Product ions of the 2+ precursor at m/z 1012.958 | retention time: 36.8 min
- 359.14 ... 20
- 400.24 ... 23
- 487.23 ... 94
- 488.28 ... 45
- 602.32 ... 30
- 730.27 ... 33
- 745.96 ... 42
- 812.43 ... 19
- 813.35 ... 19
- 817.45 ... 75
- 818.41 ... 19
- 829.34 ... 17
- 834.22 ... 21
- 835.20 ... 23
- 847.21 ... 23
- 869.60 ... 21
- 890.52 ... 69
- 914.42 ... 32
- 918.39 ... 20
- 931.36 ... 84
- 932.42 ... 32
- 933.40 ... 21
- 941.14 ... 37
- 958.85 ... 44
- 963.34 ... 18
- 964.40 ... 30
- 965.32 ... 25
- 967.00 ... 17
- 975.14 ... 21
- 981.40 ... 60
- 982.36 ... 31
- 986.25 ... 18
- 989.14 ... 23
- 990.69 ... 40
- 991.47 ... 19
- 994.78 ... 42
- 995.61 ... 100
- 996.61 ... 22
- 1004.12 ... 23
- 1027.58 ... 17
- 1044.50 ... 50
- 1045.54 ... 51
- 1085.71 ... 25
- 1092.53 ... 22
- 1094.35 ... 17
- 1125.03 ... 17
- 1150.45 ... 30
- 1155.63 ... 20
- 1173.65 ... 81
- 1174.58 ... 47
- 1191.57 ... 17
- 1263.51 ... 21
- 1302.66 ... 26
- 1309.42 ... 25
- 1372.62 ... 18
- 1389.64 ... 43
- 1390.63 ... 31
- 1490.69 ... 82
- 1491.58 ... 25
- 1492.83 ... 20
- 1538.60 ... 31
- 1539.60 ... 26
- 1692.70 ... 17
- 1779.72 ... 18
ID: (cam)-STSSDTSEELNSQDSPRK
Certainty: fair
Measured neutral mass: 2023.901 Da
Annotation: 400.24 -> y(3), 487.23 -> y(4), 602.32 -> y(5), 730.27 -> y(6), 817.45 -> y(7), 931.36 -> y(8), 1044.50 -> y(9), 1173.65 -> y(10), 1302.66 -> y(11), 1389.64 -> y(12), 1490.69 -> y(13), 745.96 -> y(13)++, 1692.70 -> y(15), 847.21 -> y(15)++, 1779.72 -> y(16), 890.52 -> y(16)++, 941.14 -> y(17)++, 981.40 -> b(9), 1094.35 -> b(10), 1538.60 -> b(14), 914.42 -> y(8)-NH3, 1027.58 -> y(9)-NH3, 1155.63 -> y(10)-H2O, 1372.62 -> y(12)-NH3, 834.22 -> b(8)-H2O, 963.34 -> b(9)-H2O, 1004.12 -> p-H2O++, 818.41 -> y(7) M+1, 932.42 -> y(8) M+1, 982.36 -> b(9) M+1, 1174.58 -> y(10) M+1, 1390.63 -> y(12) M+1, 1491.58 -> y(13) M+1, 1539.60 -> b(14) M+1

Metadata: The sample was sourced from Canis lupus familiaris. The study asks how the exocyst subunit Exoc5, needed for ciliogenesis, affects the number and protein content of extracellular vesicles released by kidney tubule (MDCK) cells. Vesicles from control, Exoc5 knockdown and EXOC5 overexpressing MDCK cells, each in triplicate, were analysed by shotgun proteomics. EVs from conditioned medium isolated by differential ultracentrifugation (143,000 x g); reduced, alkylated, trypsin-digested with deoxycholate, Strata-X cleanup; nano-LC C18 5–50% acetonitrile gradient on Orbitrap Elite. Sample details: strain: MDCK; material: extracellular vesicles from conditioned medium; medium: MEM with 5% exosome-depleted FBS; extract: ultracentrifugation pellet, tryptic digest. enzyme=trypsin. Spectra were acquired on LTQ Orbitrap Elite. The fragment scans are low resolution (about ±0.5 m/z).